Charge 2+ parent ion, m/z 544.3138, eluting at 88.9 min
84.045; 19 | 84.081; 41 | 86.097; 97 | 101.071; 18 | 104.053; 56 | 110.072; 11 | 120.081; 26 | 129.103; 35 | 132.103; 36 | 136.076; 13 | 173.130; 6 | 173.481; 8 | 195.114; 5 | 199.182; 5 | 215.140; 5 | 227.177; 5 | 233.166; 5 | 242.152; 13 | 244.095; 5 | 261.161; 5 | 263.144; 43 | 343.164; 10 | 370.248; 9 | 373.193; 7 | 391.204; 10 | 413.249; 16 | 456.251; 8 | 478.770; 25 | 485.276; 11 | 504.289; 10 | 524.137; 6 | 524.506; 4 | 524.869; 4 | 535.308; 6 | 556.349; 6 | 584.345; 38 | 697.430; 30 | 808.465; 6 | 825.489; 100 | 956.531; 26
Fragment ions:
y1	132.103
y2	263.144
y3	391.204
y4	504.289
b3	370.248
b4	485.276
b5	584.345
b6	697.430
b7	825.489
b7(2+)	413.249
b8	956.531
b8(2+)	478.770
y3-H2O	373.193
b7-NH3	808.465
a5	556.349
precursor-H2O(2+)	535.308
int IQ	242.152
int QD	244.095
int QDV	343.164
int IQDV	456.251
imm(Q-NH3)	84.045
imm(K-NH3)	84.081
imm(L/I)	86.097
imm(Q)	101.071
imm(M)	104.053
First choice: KIQDVLQML
ID confidence: 99%
Mods: none | Calculated monoisotopic mass: 1086.6107 Da | Precursor mass error: +2.1 ppm

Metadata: Sampled organism(s): Homo sapiens. The sample: run type: fraction series; strain: SK-N-MC expressing HLA-A*02:01; material: cells; health: Ewing sarcoma; treatment: interferon gamma; dose: 100 IU/mL; time: 24 h; extract: HLA class I peptides (bb7.2 immunoprecipitation); fraction: 5. The spectra come from peptides that were not subjected to protease digestion. MS instrument: Orbitrap Fusion | fragmentation: HCD.